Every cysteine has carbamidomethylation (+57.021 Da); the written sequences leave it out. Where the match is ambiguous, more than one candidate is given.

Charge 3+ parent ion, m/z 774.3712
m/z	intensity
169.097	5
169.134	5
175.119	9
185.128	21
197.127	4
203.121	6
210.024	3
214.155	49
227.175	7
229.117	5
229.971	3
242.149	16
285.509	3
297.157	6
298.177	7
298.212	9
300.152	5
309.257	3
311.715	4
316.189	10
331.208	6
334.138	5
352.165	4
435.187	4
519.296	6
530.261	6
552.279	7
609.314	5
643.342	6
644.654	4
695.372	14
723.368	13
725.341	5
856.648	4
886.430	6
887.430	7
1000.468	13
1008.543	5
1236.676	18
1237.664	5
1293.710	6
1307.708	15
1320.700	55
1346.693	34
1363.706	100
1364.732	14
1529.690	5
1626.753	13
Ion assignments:
b6	695.372
y8	1000.468
y14	1626.753
y6	723.368
y1	175.119
y7 isotope	887.430
y7	886.430
y3	331.208
y5	609.314
y13	1529.690
Potential peptides:
1) LGFFMVPAQGSWNYNFMGVR (high, 90%)
Modified residues: none
Molecular formula: C109H153N27O26S2
Intensity explained: 16%
Bond coverage: 8 of 19
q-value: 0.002
Protein match: MPN domain-containing protein (NEMVEDRAFT_v1g185061, A7S335)
Residues: 2207-2226
Precursor neutral mass: 2320.092 Da
Cleavage: one end was not made by the enzyme

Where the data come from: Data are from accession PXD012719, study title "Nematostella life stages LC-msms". The specimen is from Nematostella vectensis. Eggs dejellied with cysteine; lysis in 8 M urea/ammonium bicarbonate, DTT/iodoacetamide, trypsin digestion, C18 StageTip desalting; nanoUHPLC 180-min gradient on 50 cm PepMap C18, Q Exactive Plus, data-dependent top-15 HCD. Cleavage enzyme: trypsin. Charge deconvolution was applied to those fragments whose charge was readable.